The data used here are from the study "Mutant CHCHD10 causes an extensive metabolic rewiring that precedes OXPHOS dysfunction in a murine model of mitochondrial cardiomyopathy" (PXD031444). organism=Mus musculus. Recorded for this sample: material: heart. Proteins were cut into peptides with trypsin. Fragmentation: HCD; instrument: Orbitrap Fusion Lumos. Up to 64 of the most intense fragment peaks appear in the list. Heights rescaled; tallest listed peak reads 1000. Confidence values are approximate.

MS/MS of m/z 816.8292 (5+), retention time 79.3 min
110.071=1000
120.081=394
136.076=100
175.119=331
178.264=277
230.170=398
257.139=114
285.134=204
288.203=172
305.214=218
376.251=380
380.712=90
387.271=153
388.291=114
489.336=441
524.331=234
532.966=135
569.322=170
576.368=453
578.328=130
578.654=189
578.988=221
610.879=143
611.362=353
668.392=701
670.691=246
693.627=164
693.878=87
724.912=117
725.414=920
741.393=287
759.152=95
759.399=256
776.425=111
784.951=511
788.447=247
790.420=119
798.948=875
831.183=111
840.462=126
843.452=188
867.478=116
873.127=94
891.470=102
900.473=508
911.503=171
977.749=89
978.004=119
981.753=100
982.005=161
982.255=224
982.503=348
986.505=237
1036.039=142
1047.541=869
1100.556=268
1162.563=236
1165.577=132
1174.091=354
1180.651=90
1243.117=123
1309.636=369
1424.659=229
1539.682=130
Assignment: (tmtpro)-AISPDK(tmtpro)DNFHFEVK(tmtpro)DDFDFGTMSHVIR (99%)
Monoisotopic mass: 4079.1033 Da | Share of listed intensity explained: 70% | Backbone bonds with an ion: 24 of 26 | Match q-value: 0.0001 | Protein match: NAD(P) transhydrogenase, mitochondrial (Nnt, Q61941) | Protein positions: 398-424 | Species: Mus musculus | Observed mass: 4079.110 Da | Order not shown by the fragments: P4-D5, T21-M22
Peak identities: y1 +R (175.119), y2 +I (288.203), y3 +V (387.271), y4 +H (524.331), y5 +S (611.362), y7 +TM (843.452), y8 +G (900.473), y9 +F (1047.541), y10 +D (1162.563), y11 +F (1309.636), y12 +D (1424.659), y13 +D (1539.682), y14++ +K(tmtpro) (986.505), y15++ +V (1036.039), y16++ +E (1100.556), y17++ +F (1174.091), b1 +(tmtpro)-A (376.251), b2 +I (489.336), b3 +S (576.368), b5 +PD (788.447), b6++ +K(tmtpro) (610.879), b7++ +D (668.392), b8++ +N (725.414), b9++ +F (798.948), b10++ +H (867.478), b10+++ (578.654), b12+++ +FE (670.691), y17-NH3++ (1165.577), int FH-CO (257.139), int FH (285.134), H immonium (110.071), F immonium (120.081), cleaved tag (305.214), b10+++ isotope (578.988)